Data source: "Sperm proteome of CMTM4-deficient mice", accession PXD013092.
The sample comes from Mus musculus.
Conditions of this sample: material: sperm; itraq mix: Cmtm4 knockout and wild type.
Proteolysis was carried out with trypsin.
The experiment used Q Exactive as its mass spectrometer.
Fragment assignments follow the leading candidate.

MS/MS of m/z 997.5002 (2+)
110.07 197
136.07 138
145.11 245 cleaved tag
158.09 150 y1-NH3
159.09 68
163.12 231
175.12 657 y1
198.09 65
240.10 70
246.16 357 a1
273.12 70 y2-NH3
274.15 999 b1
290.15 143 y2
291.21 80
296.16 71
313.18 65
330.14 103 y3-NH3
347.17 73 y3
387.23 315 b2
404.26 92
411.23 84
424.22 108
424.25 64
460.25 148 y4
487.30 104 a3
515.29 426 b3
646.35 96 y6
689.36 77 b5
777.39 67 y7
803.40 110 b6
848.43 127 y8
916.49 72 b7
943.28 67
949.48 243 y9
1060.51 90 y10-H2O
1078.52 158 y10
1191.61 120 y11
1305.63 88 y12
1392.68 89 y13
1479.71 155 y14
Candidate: (itraq4)-EIQSSNLETAMSVIGDR
Reliability: very high, 99%
Competing matches: -
Modifications: an iTRAQ 4-plex tag on the N-terminus
Theoretical neutral mass: 1992.9908 Da
Precursor error: -2.5 ppm
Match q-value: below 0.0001
Organism: Mus musculus
Observed mass: 1992.986 Da